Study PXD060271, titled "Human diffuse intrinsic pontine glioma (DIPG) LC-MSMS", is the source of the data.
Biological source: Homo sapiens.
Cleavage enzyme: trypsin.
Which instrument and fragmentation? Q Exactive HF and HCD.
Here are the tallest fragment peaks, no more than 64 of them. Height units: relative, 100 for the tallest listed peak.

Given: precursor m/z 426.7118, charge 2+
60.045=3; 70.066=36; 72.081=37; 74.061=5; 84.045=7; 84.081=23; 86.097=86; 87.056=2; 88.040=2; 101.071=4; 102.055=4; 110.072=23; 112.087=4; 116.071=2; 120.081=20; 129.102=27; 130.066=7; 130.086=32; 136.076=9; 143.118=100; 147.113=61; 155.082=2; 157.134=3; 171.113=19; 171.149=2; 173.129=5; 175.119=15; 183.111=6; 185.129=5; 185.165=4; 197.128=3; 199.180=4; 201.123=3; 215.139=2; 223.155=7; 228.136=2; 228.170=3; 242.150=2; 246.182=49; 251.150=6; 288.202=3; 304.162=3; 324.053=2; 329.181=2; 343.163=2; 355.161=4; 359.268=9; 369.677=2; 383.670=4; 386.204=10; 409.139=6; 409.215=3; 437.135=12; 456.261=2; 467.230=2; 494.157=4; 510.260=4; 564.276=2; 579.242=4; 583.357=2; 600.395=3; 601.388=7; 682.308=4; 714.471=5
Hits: {"GLGDC(triox)LVK": "90%"}
Elemental formula: C34H61N9O14S; Calculated monoisotopic mass: 851.4059 Da; Mass error: +3.7 ppm; Explained intensity: 65%; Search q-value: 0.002
Annotated peaks:
* 72.081 = immonium V
* 84.081 = immonium K-NH3
* 86.097 = immonium L/I
* 88.040 = immonium D
* 129.102 = y1-H2O
* 130.086 = y1-NH3
* 143.118 = a2
* 147.113 = y1
* 171.113 = b2
* 228.136 = b3
* 228.170 = y2-H2O
* 246.182 = y2
* 343.163 = b4
* 359.268 = y3
* 437.135 = LGDC(triox) internal
* 494.157 = b5
* 510.260 = y4
* 682.308 = y6